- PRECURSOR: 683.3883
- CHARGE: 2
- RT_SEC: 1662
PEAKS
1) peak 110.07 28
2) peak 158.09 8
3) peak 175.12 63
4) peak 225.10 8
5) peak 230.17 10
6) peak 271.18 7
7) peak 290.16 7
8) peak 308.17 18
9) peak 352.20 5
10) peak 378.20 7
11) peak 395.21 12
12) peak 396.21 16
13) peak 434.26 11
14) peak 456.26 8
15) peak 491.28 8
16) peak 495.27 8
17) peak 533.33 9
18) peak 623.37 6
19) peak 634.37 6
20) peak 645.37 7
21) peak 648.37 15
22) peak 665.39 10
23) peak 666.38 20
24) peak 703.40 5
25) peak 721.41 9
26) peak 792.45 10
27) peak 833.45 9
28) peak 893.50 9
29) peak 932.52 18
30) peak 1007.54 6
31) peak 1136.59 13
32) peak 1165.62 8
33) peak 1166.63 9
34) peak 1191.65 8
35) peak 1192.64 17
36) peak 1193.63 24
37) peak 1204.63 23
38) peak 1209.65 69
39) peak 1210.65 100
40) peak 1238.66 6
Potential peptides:
1) (+304.21)-EVTSATNALR: high
Modified residues: a TMTpro tag on the N-terminus
Matched intensity: 30%
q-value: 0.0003
Measured neutral mass: 1364.762 Da
Annotated peaks: 158.09 y1-NH3; 175.12 y1; 271.18 y2-NH3; 434.26 b1; 456.26 y4-NH3; 533.33 b2; 634.37 b3; 645.37 y6; 703.40 b4-H2O; 721.41 b4; 792.45 b5; 833.45 y8; 893.50 b6; 932.52 y9; 1007.54 b7; 1191.65 b9

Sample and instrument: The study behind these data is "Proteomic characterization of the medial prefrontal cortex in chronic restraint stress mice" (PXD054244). Taxon: Mus musculus. Sample details: material: medial prefrontal cortex. Cleaved with trypsin. Spectrometer: Orbitrap Fusion Lumos.